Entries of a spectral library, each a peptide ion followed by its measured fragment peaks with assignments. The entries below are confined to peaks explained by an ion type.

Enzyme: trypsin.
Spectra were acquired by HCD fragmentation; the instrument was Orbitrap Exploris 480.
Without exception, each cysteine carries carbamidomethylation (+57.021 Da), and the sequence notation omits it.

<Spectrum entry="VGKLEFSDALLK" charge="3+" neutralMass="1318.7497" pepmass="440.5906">
<moz>120.080 129.101 130.085 147.111 187.142 242.184 260.195 274.103 299.204 300.153 373.277 387.185 444.317 527.313 559.340 610.841 646.375 793.440 922.482 1035.559</moz>
<intensity>100 96 25 49 10 8 40 7 8 6 15 7 11 6 9 7 13 12 12 14</intensity>
<assignment>"immonium F" "a2" "y1-17" "y1" "y3^2" "y2-18" "y2" "internal SDA" "internal GKL" "internal DAL" "y3" "internal SDAL" "y4" "b5" "y5" "y11^2" "y6" "y7" "y8" "y9"</assignment>
</Spectrum>
ID confidence: almost certain